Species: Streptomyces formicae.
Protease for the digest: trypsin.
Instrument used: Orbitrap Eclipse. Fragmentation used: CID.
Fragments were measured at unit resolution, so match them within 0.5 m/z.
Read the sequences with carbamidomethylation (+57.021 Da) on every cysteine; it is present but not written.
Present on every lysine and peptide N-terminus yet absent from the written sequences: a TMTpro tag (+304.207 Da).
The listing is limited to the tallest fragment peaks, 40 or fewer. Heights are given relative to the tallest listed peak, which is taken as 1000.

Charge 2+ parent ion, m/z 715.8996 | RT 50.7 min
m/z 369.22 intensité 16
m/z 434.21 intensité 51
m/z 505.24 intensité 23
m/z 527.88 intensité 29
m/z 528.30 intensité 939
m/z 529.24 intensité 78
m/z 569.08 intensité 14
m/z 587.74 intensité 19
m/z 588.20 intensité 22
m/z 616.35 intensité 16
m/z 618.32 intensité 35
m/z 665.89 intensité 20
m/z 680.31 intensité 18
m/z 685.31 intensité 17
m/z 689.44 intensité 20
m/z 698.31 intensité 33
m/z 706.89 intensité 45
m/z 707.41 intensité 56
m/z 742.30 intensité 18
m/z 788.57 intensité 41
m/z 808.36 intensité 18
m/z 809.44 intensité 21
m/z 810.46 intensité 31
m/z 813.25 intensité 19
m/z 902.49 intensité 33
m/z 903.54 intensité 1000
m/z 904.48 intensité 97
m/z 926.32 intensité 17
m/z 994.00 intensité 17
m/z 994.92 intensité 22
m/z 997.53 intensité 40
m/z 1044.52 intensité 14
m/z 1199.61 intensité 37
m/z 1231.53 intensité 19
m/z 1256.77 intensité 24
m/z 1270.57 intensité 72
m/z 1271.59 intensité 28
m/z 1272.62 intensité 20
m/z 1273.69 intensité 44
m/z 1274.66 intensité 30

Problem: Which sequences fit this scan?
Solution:
1) EALAVDPQQR, very high

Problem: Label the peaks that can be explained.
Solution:
- b1, 434.21
- b2, 505.24
- y4, 528.30
- y4 13C, 529.24
- b3, 618.32
- b4, 689.44
- p-H2O++, 706.89
- b5, 788.57
- b6, 903.54
- b6 13C, 904.48
- y9, 997.53
- b9, 1256.77